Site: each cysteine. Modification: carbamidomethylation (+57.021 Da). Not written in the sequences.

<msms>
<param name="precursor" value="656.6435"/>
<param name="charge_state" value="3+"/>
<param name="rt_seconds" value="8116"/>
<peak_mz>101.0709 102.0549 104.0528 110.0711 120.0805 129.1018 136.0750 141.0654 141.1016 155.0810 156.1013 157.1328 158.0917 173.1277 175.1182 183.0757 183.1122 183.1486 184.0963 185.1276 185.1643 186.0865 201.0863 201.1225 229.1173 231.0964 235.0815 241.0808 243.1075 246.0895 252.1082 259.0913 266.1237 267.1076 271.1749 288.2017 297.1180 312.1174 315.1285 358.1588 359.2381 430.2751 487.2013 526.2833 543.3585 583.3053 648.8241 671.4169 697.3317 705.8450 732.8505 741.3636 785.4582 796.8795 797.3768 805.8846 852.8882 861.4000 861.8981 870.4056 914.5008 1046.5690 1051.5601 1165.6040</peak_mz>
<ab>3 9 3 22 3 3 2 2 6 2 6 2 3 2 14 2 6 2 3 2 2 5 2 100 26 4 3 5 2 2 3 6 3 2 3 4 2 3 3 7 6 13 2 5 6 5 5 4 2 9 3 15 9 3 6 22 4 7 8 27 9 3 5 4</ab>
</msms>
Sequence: DLEEANMNHENQLAAIR [very strong]
Precursor mass error: -4.1 ppm; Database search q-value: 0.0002; Order not shown by the fragments: D1-L2
Fragment annotation: immonium Q = 101.0709, immonium E = 102.0549, immonium M = 104.0528, immonium H = 110.0711, int. LA-CO = 157.1328, y1-NH3 = 158.0917, y1 = 175.1182, int. EA-H2O = 183.0757, int. LA = 185.1276, int. AN = 186.0865, int. EA = 201.0863, a2 = 201.1225, b2 = 229.1173, int. EE-CO = 231.0964, int. EE-H2O = 241.0808, int. NQ = 243.1075, int. NM = 246.0895, int. NH = 252.1082, int. EE = 259.0913, int. HE = 267.1076, y2-NH3 = 271.1749, y2 = 288.2017, int. EAN-H2O = 297.1180, int. EAN = 315.1285, b3 = 358.1588, y3 = 359.2381, y4 = 430.2751, b4 = 487.2013, y9^2 = 526.2833, y5 = 543.3585, y10^2 = 583.3053, y11^2 = 648.8241, y6 = 671.4169, y12-NH3^2 = 697.3317, y12^2 = 705.8450, y13-NH3^2 = 732.8505, y13^2 = 741.3636, y7 = 785.4582, y14-H2O^2 = 796.8795, y14-NH3^2 = 797.3768, y14^2 = 805.8846, y15-H2O^2 = 861.4000, y15-NH3^2 = 861.8981, y15^2 = 870.4056, y8 = 914.5008, y9 = 1051.5601, y10 = 1165.6040

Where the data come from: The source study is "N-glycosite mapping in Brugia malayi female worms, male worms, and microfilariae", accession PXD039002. The biological source of the sample is Brugia malayi. Proteins were digested with trypsin. Spectrometer: Q Exactive.